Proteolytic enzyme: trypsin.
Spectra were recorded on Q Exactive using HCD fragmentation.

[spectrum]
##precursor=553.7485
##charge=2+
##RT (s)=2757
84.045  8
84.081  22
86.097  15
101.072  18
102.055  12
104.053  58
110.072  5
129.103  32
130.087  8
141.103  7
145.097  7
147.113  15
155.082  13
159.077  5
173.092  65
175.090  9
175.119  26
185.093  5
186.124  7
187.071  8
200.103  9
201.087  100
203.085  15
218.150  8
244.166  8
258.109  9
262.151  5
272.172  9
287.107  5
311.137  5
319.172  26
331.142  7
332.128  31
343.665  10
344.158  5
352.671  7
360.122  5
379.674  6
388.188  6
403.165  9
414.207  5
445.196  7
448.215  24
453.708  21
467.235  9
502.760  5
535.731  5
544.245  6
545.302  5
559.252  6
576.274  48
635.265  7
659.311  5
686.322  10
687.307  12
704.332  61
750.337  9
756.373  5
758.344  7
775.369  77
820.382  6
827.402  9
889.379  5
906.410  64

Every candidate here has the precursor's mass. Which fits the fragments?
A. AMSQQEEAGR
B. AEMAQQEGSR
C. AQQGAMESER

Option B. Series b and y, matched ions: 2 for A, 14 for B and 2 for C.

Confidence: 99%
Assignments: 201.087 is b2+ | 775.369 is y7+ | 173.092 is a2+ | 906.410 is y8+ | 704.332 is y6+ | 104.053 is imm(M) | 576.274 is y5+ | 332.128 is b3+ | 175.119 is y1+ | 319.172 is y3+ | 448.215 is y4+ | 453.708 is y8++ | 101.072 is imm(Q) | 203.085 is internal MA | 102.055 is imm(E) | 687.307 is y6-NH3+ | 686.322 is y6-H2O+ | 343.665 is y6-H2O++ | 403.165 is b4+ | 258.109 is internal QE | 175.090 is internal MA-CO | 200.103 is internal AQ | 187.071 is internal EG | 84.045 is imm(E-H2O) | 758.344 is y7-NH3+ | 352.671 is y6++ | 331.142 is internal MAQ | 445.196 is y8-NH3++ | 388.188 is y7++ | 559.252 is y5-NH3+ | 379.674 is y7-NH3++ | 262.151 is y2+ | 889.379 is y8-NH3+ | 344.158 is y6-NH3++ | 159.077 is internal EG-CO